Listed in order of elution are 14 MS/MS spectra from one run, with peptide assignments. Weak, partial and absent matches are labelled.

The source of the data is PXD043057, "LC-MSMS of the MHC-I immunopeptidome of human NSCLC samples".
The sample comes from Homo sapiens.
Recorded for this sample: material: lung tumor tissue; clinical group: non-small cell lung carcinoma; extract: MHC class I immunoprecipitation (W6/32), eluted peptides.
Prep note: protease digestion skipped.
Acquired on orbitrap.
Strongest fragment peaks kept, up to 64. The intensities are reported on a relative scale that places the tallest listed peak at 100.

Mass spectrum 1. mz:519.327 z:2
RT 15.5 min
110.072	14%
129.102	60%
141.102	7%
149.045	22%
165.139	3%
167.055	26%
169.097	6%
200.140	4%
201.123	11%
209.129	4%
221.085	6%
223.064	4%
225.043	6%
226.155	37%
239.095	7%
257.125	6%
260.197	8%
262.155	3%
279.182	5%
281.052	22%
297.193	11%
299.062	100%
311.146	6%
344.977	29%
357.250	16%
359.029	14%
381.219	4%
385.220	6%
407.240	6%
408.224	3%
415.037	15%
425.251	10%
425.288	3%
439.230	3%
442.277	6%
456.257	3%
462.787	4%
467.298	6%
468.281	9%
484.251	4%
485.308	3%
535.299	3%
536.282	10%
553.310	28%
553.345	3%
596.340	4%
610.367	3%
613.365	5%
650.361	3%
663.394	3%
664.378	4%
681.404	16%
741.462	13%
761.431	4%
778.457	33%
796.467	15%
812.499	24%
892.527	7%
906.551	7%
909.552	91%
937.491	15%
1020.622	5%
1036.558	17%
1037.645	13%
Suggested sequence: KPAKQQPKL (high)
Molecular formula: C47H84N14O12
Calculated mass: 1036.6393 Da
Matched intensity: 46%
Order taken from the database: none
Annotation:
m/z 260.20: y2
m/z 357.25: y3
m/z 485.31: y4
m/z 613.37: y5
m/z 741.46: y6
m/z 812.50: y7
m/z 909.55: y8
m/z 226.16: b2
m/z 297.19: b3
m/z 425.29: b4
m/z 553.35: b5
m/z 681.40: b6
m/z 778.46: b7
m/z 906.55: b8
m/z 467.30: y4-H2O
m/z 468.28: y4-NH3
m/z 596.34: y5-NH3
m/z 892.53: y8-NH3
m/z 209.13: b2-NH3
m/z 279.18: b3-H2O
m/z 663.39: b6-H2O
m/z 664.38: b6-NH3
m/z 761.43: b7-NH3
m/z 381.22: b7-NH3^2
m/z 1037.65: parent
m/z 385.22: internal-KQQ
m/z 425.25: internal-PAKQ
m/z 456.26: internal-AKQQ
m/z 553.31: internal-PAKQQ
m/z 650.36: internal-PAKQQP

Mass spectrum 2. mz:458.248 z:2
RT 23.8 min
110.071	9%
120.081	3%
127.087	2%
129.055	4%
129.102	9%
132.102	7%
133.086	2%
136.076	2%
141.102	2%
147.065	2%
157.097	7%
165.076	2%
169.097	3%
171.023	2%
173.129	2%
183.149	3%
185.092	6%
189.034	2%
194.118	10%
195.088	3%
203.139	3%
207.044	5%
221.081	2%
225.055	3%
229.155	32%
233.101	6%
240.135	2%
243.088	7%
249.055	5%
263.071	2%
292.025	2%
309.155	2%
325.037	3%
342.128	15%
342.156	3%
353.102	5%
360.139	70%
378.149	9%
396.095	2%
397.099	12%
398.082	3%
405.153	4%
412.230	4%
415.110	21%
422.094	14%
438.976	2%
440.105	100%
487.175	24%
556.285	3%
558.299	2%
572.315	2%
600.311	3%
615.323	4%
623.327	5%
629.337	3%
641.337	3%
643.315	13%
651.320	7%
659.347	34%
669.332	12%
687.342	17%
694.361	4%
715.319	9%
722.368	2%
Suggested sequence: SPARSSTPL (fairly high)
Molecular formula: C38H66N12O14
Calculated mass: 914.4821 Da
Matched intensity: 21%
Order taken from the database: S1-P2, A3-R4, S5-T7
Annotation:
m/z 132.10: y1
m/z 229.16: y2
m/z 185.09: b2
m/z 412.23: b4
m/z 687.34: b7
m/z 669.33: b7-H2O
m/z 157.10: a2
m/z 659.35: a7

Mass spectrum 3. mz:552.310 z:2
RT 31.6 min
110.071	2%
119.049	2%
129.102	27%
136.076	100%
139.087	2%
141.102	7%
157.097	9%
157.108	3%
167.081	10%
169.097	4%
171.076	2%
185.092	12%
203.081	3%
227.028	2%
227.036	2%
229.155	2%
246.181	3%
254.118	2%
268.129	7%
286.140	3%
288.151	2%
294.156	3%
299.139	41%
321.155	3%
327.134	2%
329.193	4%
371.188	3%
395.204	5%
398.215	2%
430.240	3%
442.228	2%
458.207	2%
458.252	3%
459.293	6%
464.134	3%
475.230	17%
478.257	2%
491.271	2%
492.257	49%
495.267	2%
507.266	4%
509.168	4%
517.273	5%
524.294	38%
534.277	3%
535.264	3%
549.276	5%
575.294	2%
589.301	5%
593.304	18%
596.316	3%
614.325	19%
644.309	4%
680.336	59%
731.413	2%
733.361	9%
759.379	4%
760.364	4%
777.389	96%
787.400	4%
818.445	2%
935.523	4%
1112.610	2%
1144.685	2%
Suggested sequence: APSEKMITKV (medium)
Annotation:
m/z 246.18: y2
m/z 935.52: y8
m/z 169.10: b2
m/z 644.31: b6
m/z 229.16: y2-NH3
m/z 141.10: a2

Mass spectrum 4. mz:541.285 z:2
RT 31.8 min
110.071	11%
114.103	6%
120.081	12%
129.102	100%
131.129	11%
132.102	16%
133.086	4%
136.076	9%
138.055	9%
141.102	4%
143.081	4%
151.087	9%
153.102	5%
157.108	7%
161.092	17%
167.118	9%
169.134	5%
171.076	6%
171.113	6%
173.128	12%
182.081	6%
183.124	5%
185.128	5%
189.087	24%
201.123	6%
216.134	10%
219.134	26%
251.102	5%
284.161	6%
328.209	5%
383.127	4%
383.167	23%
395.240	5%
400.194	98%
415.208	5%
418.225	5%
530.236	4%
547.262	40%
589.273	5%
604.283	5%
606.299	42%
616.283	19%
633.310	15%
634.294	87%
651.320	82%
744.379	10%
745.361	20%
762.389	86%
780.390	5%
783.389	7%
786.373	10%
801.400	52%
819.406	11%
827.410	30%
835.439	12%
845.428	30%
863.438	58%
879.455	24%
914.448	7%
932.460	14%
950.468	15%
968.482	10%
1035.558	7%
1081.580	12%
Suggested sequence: RAGDFSKTSL (high)
Molecular formula: C46H76N14O16
Calculated mass: 1080.5564 Da
Matched intensity: 55%
Order taken from the database: R1-D4
Annotation:
m/z 132.10: y1
m/z 219.13: y2
m/z 400.19: b4
m/z 547.26: b5
m/z 634.29: b6
m/z 762.39: b7
m/z 863.44: b8
m/z 950.47: b9
m/z 201.12: y2-H2O
m/z 383.17: b4-NH3
m/z 530.24: b5-NH3
m/z 616.28: b6-H2O
m/z 744.38: b7-H2O
m/z 745.36: b7-NH3
m/z 845.43: b8-H2O
m/z 932.46: b9-H2O
m/z 606.30: a6
m/z 835.44: a8
m/z 161.09: internal-TS-CO
m/z 171.08: internal-TS-H2O
m/z 189.09: internal-TS
m/z 216.13: internal-SK
m/z 120.08: Imm-F

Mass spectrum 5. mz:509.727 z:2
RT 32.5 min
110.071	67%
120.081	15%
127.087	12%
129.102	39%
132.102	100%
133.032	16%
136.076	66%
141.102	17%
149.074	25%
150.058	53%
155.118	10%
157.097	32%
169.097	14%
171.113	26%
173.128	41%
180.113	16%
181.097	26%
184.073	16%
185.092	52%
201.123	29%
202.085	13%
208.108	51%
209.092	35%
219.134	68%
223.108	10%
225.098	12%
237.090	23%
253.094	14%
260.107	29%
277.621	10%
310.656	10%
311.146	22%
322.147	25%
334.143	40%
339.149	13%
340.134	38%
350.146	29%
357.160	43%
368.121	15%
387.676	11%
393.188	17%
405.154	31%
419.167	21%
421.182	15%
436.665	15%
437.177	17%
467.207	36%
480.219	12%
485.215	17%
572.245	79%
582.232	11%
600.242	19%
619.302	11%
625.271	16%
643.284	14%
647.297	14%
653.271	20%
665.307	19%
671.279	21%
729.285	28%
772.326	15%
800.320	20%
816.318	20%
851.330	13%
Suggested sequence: APDHSYESL (high)
Molecular formula: C44H63N11O17
Calculated mass: 1017.4403 Da
Matched intensity: 34%
Order taken from the database: A1-P2, D3-H4, S5-Y6
Annotation:
m/z 132.10: y1
m/z 219.13: y2
m/z 169.10: b2
m/z 421.18: b4
m/z 671.28: b6
m/z 800.32: b7
m/z 201.12: y2-H2O
m/z 653.27: b6-H2O
m/z 141.10: a2
m/z 393.19: a4
m/z 643.28: a6
m/z 772.33: a7
m/z 350.15: internal-PDH
m/z 437.18: internal-PDHS
m/z 600.24: internal-PDHSY
m/z 729.29: internal-PDHSYE
m/z 110.07: Imm-H
m/z 136.08: Imm-Y

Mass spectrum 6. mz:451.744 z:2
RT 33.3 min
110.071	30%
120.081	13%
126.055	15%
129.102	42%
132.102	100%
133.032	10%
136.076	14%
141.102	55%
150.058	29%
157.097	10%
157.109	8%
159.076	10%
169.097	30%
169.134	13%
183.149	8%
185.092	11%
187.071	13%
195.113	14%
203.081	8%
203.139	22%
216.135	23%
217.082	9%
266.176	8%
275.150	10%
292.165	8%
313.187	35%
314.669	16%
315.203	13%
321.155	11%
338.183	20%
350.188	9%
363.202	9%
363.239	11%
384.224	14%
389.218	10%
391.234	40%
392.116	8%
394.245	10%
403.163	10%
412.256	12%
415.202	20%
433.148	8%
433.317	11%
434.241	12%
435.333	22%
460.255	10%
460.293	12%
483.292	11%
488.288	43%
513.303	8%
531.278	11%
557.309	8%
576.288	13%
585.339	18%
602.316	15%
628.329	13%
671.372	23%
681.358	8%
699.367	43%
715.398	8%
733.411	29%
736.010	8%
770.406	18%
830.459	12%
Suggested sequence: VPPPPPPAM (fairly high)
Molecular formula: C43H67N9O10S
Calculated mass: 901.4732 Da
Matched intensity: 17%
Order taken from the database: V1-P4, P7-A8
Annotation:
m/z 150.06: y1
m/z 415.20: y4
m/z 391.23: b4
m/z 488.29: b5
m/z 585.34: b6
m/z 169.13: a2
m/z 363.24: a4
m/z 460.29: a5
Likely also present: APSKVTDAL (2+), giving y1 132.10, b2 169.10, y2 203.14, b4 384.22, b5 483.29, b7 699.37, y7 733.41, b8 770.41, y8 830.46

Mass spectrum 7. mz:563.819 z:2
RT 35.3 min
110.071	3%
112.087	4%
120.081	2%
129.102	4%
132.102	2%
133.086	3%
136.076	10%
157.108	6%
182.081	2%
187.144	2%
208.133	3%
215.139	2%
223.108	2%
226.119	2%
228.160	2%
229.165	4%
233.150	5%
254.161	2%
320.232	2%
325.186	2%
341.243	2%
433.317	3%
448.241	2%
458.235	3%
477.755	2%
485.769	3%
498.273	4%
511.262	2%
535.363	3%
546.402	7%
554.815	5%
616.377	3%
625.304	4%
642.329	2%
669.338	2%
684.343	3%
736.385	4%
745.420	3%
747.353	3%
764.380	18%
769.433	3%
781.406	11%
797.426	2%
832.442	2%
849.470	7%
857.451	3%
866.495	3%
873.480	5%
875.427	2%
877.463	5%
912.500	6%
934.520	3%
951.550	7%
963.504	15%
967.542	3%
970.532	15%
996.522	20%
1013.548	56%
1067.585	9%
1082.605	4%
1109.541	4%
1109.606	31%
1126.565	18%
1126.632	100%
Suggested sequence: RPQEGGRITL (high)
Molecular formula: C47H83N17O15
Calculated mass: 1125.6255 Da
Matched intensity: 41%
Order taken from the database: none
Annotation:
m/z 132.10: y1
m/z 233.15: y2
m/z 616.38: y6
m/z 745.42: y7
m/z 873.48: y8
m/z 970.53: y9
m/z 485.77: y9^2
m/z 254.16: b2
m/z 511.26: b4
m/z 625.30: b6
m/z 781.41: b7
m/z 498.27: b9^2
m/z 215.14: y2-H2O
m/z 764.38: b7-NH3
m/z 877.46: b8-NH3
m/z 554.82: parent-H2O^2
m/z 1126.63: parent
m/z 112.09: Imm-R-NH3

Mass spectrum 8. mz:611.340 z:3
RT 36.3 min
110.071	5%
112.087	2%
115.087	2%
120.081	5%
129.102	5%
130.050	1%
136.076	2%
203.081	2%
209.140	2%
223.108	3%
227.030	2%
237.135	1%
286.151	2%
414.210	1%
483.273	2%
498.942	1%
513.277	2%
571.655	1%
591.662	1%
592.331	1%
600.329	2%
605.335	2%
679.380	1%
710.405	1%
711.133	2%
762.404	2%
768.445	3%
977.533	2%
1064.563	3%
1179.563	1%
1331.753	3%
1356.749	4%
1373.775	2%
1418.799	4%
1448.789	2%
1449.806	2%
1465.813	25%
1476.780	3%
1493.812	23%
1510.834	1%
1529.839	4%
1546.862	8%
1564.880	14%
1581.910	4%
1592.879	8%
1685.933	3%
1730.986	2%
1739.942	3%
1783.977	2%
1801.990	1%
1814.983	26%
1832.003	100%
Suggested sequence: [Acetyl]-SRQVVRSSKFRHVFG (high)
Molecular formula: C81H130N28O21
Calculated mass: 1830.9965 Da
Matched intensity: 63%
Order taken from the database: V5-R6, S8-K9, F10-R11, F14-G15
Annotation:
m/z 223.11: y2
m/z 762.40: y6
m/z 977.53: y8
m/z 1064.56: y9
m/z 1418.80: y12
m/z 1546.86: y13
m/z 130.05: b1
m/z 286.15: b2
m/z 414.21: b3
m/z 513.28: b4
m/z 768.45: b6
m/z 1373.78: b11
m/z 1510.83: b12
m/z 1529.84: y13-NH3
m/z 1685.93: y14-NH3
m/z 600.33: b10-H2O^2
m/z 1356.75: b11-NH3
m/z 1493.81: b12-NH3
m/z 1592.88: b13-NH3
m/z 1739.94: b14-NH3
m/z 605.34: parent-H2O^3
m/z 1832.00: parent
m/z 110.07: Imm-H
m/z 112.09: Imm-R-NH3
m/z 120.08: Imm-F

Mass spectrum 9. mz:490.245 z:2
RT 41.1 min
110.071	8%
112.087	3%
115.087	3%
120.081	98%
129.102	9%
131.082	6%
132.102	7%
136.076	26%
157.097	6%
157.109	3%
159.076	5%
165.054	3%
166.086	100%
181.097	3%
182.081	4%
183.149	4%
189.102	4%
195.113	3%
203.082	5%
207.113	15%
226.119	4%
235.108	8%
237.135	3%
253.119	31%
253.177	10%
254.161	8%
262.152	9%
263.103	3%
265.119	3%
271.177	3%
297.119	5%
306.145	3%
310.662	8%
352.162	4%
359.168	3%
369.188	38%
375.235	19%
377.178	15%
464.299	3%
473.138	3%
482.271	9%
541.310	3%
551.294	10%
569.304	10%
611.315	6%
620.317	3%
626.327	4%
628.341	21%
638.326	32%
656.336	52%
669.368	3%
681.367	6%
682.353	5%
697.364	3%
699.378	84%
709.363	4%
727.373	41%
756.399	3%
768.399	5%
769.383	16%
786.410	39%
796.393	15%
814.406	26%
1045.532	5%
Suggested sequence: RPDLSSASF (high)
Molecular formula: C42H66N12O15
Calculated mass: 978.4771 Da
Matched intensity: 72%
Order taken from the database: R1-P2
Annotation:
m/z 166.09: y1
m/z 253.12: y2
m/z 254.16: b2
m/z 369.19: b3
m/z 482.27: b4
m/z 569.30: b5
m/z 656.34: b6
m/z 727.37: b7
m/z 814.41: b8
m/z 235.11: y2-H2O
m/z 306.15: y3-H2O
m/z 237.14: b2-NH3
m/z 352.16: b3-NH3
m/z 551.29: b5-H2O
m/z 638.33: b6-H2O
m/z 709.36: b7-H2O
m/z 796.39: b8-H2O
m/z 541.31: a5
m/z 628.34: a6
m/z 699.38: a7
m/z 786.41: a8
m/z 131.08: internal-SA-CO
m/z 159.08: internal-SA
m/z 112.09: Imm-R-NH3
m/z 120.08: Imm-F

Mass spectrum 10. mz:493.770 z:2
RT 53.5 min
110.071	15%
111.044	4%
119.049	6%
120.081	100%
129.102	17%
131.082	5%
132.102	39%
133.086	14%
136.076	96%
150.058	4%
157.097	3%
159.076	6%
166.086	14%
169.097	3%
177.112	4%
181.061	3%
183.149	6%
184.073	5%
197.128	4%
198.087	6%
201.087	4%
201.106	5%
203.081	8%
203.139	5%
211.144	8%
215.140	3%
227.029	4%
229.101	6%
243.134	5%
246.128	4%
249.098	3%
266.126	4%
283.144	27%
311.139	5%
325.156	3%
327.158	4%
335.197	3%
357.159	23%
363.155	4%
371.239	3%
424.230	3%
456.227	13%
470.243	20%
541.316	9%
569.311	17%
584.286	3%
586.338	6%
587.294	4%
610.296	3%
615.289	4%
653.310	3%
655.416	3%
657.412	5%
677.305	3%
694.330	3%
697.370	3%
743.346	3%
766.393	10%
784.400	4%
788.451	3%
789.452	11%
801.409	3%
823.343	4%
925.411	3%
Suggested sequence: LPMQVQSAL (high)
Molecular formula: C43H75N11O13S
Calculated mass: 985.5267 Da
Matched intensity: 19%
Order taken from the database: L1-P2, M3-Q4
Annotation:
m/z 132.10: y1
m/z 203.14: y2
m/z 211.14: b2
m/z 470.24: b4
m/z 569.31: b5
m/z 697.37: b6
m/z 784.40: b7
m/z 766.39: b7-H2O
m/z 183.15: a2
m/z 541.32: a5

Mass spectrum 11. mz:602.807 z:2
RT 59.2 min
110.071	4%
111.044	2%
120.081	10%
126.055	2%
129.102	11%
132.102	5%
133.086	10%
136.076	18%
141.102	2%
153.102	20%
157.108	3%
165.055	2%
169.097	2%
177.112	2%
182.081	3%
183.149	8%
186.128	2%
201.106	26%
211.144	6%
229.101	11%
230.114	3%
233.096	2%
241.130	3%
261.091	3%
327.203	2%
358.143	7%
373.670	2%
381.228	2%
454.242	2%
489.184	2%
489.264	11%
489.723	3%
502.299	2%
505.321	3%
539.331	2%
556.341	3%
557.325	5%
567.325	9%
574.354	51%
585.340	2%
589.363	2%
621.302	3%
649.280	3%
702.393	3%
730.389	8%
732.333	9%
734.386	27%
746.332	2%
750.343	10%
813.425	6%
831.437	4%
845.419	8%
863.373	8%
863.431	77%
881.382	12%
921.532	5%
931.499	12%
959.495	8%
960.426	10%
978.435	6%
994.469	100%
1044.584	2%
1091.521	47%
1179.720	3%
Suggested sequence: IPMEMTRVDL (high)
Molecular formula: C51H89N13O16S2
Calculated mass: 1203.5992 Da
Matched intensity: 52%
Order taken from the database: M5-T6, R7-D9
Annotation:
m/z 132.10: y1
m/z 502.30: y4
m/z 734.39: y6
m/z 863.43: y7
m/z 994.47: y8
m/z 1091.52: y9
m/z 211.14: b2
m/z 585.34: y5-H2O
m/z 845.42: y7-H2O
m/z 183.15: a2
m/z 201.11: internal-PM-CO
m/z 229.10: internal-PM
m/z 233.10: internal-MT
m/z 261.09: internal-ME
m/z 358.14: internal-PME
m/z 489.18: internal-PMEM
m/z 746.33: internal-PMEMTR

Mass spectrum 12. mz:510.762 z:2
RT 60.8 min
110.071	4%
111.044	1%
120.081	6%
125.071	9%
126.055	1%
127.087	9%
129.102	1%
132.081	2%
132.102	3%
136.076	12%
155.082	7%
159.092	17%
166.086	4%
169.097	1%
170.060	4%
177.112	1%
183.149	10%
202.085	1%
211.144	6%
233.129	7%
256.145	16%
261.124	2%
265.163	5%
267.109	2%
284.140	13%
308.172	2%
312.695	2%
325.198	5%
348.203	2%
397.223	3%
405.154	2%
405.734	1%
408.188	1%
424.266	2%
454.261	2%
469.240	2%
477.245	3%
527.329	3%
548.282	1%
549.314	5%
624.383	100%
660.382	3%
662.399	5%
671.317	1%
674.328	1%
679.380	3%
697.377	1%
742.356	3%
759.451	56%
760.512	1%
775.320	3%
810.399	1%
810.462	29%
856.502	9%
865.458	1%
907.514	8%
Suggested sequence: KPDQMAALF (fairly high)
Molecular formula: C46H73N11O13S
Calculated mass: 1019.5110 Da
Matched intensity: 4%
Order taken from the database: K1-Q4, M5-A6
Annotation:
m/z 166.09: y1
m/z 469.24: b4
m/z 671.32: b6
m/z 742.36: b7
m/z 120.08: Imm-F
Likely also present: LPWPARPAL (2+), giving y1 132.10, b2 211.14, b3 397.22, y5 527.33, y6 624.38, y7 810.46, y8 907.51

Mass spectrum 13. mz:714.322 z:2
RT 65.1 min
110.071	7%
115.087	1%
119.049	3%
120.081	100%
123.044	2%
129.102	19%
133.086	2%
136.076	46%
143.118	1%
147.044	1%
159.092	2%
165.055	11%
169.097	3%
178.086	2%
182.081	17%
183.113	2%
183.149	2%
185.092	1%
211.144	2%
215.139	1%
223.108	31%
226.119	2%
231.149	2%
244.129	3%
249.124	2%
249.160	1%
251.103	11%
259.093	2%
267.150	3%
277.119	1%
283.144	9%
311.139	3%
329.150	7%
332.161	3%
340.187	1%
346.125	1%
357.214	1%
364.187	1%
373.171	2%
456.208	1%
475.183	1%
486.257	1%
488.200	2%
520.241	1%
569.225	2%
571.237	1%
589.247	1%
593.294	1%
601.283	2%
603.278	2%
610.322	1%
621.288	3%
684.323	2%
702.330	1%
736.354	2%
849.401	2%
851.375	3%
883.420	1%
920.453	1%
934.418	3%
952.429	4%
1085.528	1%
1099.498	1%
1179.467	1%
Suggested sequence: SYLDKEDTFFY (high)
Molecular formula: C68H90N12O22
Calculated mass: 1426.6293 Da
Matched intensity: 68%
Order taken from the database: S1-Y2, D4-E6
Annotation:
m/z 182.08: y1
m/z 329.15: y2
m/z 251.10: b2
m/z 364.19: b3
m/z 736.35: b6
m/z 851.38: b7
m/z 952.43: b8
m/z 1099.50: b9
m/z 311.14: y2-H2O
m/z 934.42: b8-H2O
m/z 223.11: a2
m/z 244.13: internal-DK
m/z 249.12: internal-TF
m/z 346.13: internal-EDT
m/z 357.21: internal-LDK
m/z 373.17: internal-DKE
m/z 486.26: internal-LDKE
m/z 488.20: internal-DKED
m/z 120.08: Imm-F
m/z 136.08: Imm-Y

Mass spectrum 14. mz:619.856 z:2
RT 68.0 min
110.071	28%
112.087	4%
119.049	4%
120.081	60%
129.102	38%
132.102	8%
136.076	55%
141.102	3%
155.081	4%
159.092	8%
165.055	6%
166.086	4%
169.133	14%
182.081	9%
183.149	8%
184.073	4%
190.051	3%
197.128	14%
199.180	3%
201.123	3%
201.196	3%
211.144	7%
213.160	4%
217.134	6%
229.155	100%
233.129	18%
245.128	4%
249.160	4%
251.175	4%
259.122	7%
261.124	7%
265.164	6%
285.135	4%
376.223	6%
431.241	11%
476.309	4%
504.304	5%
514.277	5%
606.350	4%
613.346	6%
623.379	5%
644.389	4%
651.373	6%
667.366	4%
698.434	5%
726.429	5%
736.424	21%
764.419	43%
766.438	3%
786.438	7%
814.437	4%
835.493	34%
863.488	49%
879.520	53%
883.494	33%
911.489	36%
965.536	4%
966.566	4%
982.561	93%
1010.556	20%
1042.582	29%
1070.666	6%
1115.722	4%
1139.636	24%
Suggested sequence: VPYPRIHFPL (high)
Molecular formula: C62H91N15O12
Calculated mass: 1237.6972 Da
Matched intensity: 72%
Order taken from the database: P4-R5
Annotation:
m/z 132.10: y1
m/z 229.16: y2
m/z 376.22: y3
m/z 879.52: y7
m/z 1042.58: y8
m/z 1139.64: y9
m/z 197.13: b2
m/z 613.35: b5
m/z 726.43: b6
m/z 863.49: b7
m/z 1010.56: b8
m/z 211.14: y2-H2O
m/z 169.13: a2
m/z 698.43: a6
m/z 835.49: a7
m/z 982.56: a8
m/z 217.13: internal-FP-CO
m/z 233.13: internal-PY-CO
m/z 245.13: internal-FP
m/z 261.12: internal-PY
m/z 285.14: internal-HF
m/z 504.30: internal-PRIH
m/z 514.28: internal-PYPR
m/z 651.37: internal-PRIHF
m/z 764.42: internal-PYPRIH
m/z 110.07: Imm-H
m/z 112.09: Imm-R-NH3
m/z 120.08: Imm-F
m/z 136.08: Imm-Y